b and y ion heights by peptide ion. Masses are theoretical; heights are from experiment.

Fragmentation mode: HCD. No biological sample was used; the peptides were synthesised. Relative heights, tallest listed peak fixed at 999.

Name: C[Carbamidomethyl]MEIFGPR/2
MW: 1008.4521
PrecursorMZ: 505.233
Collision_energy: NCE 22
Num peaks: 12
175.119 12 y1
272.172 34 y2
292.078 372 b2
329.193 343 y3
421.121 455 b3
476.262 574 y4
534.205 165 b4
589.346 388 y5
681.273 49 b5
718.388 999 y6
738.295 16 b6
849.429 104 y7

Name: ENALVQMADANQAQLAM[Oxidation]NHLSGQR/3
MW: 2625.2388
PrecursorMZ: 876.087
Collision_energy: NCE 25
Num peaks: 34
175.119 72 y1
244.093 168 b2
315.130 769 b3
360.199 48 y3
428.214 403 b4
447.231 118 y4
515.248 27 y9^2+
527.282 231 b5
560.315 71 y5
571.790 25 y10^2+
635.820 31 y11^2+
655.341 78 b6
671.338 75 y12^2+
697.374 40 y6
735.368 46 y13^2+
786.381 50 b7
792.389 137 y14^2+
811.417 57 y7
827.908 227 y15^2+
857.419 27 b8
885.421 413 y16^2+
920.940 697 y17^2+
958.452 50 y8
986.460 672 y18^2+
1029.489 130 y9
1033.973 35 b19^2+
1043.483 91 b10
1050.489 999 y19^2+
1100.023 678 y20^2+
1142.573 86 y10
1156.565 146 y21^2+
1192.084 54 y22^2+
1270.632 59 y11
1341.669 42 y12

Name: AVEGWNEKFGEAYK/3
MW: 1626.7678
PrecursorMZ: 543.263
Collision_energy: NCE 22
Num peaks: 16
147.113 3 y1
171.113 150 b2
300.155 15 b3
381.213 7 y3
531.256 2 b9^2+
543.256 82 b5
543.267 82 y9^2+
567.277 9 y5
636.306 26 y10^2+
664.817 223 y11^2+
714.346 13 y6
729.338 999 y12^2+
778.873 38 y13^2+
842.441 3 y7
971.483 2 y8
1085.526 4 y9

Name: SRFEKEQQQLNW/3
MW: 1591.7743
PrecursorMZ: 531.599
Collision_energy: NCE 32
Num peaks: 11
205.097 771 y1
244.140 166 b2
319.140 200 y2
517.257 388 b8^2+
520.251 999 b4
537.272 251 y8^2+
581.286 540 b9^2+
648.346 258 b5
694.849 257 b11^2+
777.389 186 b6
1033.506 202 b8

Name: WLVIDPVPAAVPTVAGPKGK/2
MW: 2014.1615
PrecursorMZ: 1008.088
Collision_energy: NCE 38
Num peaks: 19
147.113 29 y1
204.134 16 y2
300.171 999 b2
332.229 9 y3
399.239 289 b3
429.282 122 y4
486.303 220 y5
512.323 13 b4
557.341 215 y6
596.856 32 y13^2+
656.409 67 y7
757.457 13 y8
854.509 788 y9
953.578 73 y10
1024.615 77 y11
1095.652 31 y12
1192.705 382 y13
1388.826 159 y15
1503.853 27 y16

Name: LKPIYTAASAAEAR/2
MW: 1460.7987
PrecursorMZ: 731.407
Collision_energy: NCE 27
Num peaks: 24
175.119 37 y1
242.186 310 b2
246.156 61 y2
339.239 22 b3
375.199 22 y3
446.236 31 y4
452.323 15 b4
505.749 11 y10^2+
517.273 47 y5
604.305 110 y6
608.832 22 b12^2+
610.817 999 y12^2+
615.386 143 b5
674.865 173 y13^2+
675.342 214 y7
746.379 169 y8
787.471 12 b7
847.427 255 y9
858.508 11 b8
1010.490 441 y10
1016.578 28 b10
1123.574 83 y11
1216.657 10 b12
1220.627 863 y12

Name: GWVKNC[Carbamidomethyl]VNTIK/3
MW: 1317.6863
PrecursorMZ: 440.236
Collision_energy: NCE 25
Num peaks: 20
147.113 72 y1
244.108 323 b2
260.197 23 y2
343.176 11 b3
361.245 25 y3
367.697 4 y6^2+
373.176 20 b6^2+
424.718 9 y7^2+
475.287 168 y4
488.766 262 y8^2+
530.256 6 b9^2+
538.300 999 y9^2+
574.356 34 y5
585.314 10 b5
586.798 4 b10^2+
631.340 9 y10^2+
734.387 43 y6
745.345 50 b6
848.429 222 y7
976.524 7 y8

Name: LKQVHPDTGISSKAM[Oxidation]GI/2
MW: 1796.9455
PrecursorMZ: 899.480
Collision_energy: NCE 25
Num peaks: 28
242.186 68 b2
336.159 130 y3
370.245 125 b3
407.196 84 y4
469.313 199 b4
535.291 69 y5
606.372 999 b5
622.323 101 y6
665.327 50 y13^2+
696.386 139 b13^2+
703.425 36 b6
709.355 166 y7
731.904 338 b14^2+
778.891 289 y15^2+
805.422 519 b15^2+
818.452 189 b7
822.439 39 y8
833.933 212 b16^2+
842.938 226 y16^2+
879.460 68 y9
919.500 60 b8
980.508 158 y10
1089.605 189 b10
1176.637 73 b11
1192.588 912 y12
1263.669 57 b12
1329.647 258 y13
1391.764 146 b13

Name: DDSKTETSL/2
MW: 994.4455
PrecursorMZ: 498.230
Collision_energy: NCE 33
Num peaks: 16
132.102 999 y1
219.134 873 y2
231.061 395 b2
318.093 60 b3
320.182 57 y3
389.167 39 b7^2+
432.683 15 b8^2+
446.188 59 b4
449.224 11 y4
550.272 11 y5
676.278 160 b6
678.367 81 y6
765.399 293 y7
777.326 228 b7
864.358 152 b8
880.426 37 y8

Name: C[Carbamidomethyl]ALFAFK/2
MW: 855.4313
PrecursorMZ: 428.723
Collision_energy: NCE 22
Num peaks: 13
147.113 165 y1
232.075 509 b2
256.647 7 y4^2+
294.181 175 y2
313.189 50 y5^2+
345.159 266 b3
365.218 246 y3
492.228 35 b4
512.287 545 y4
563.265 68 b5
625.371 999 y5
696.408 249 y6
710.333 24 b6